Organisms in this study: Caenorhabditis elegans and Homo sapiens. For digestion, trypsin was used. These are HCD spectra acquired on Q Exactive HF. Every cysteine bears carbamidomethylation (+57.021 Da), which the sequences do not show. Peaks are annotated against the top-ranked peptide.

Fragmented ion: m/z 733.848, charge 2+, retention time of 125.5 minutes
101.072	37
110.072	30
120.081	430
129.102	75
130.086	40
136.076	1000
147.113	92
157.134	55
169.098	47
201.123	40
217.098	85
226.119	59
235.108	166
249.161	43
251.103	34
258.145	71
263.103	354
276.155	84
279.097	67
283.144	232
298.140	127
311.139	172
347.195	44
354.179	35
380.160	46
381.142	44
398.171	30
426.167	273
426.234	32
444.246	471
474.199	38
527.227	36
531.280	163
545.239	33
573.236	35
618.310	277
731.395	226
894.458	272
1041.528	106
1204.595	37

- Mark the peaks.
  y1 +K 147.113; y2 +E 276.155; y3 +A 347.195; y4 +P 444.246; y5 +S 531.280; y6 +S 618.310; y7 +I 731.395; y8 +Y 894.458; y9 +F 1041.528; y10 +Y 1204.595; b2 +FD 263.103; b3 +Y 426.167; b4 +F 573.236; y1-H2O 129.102; y1-NH3 130.086; y2-H2O 258.145; y4-H2O 426.234; a2 235.108; a3 398.171; a4 545.239; internal PA 169.098; internal IS 201.123; internal DY-CO 251.103; internal DY 279.097; internal YF-CO 283.144; internal PAE 298.140; internal YF 311.139; imm(F) 120.081; imm(Y) 136.076

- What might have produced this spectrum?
  FDYFYISSPAEK
Confidence: 99%
Could also be: n/a

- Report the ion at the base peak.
  The peak at m/z 136.076 comes from imm(Y), that is, the immonium ion of tyrosine.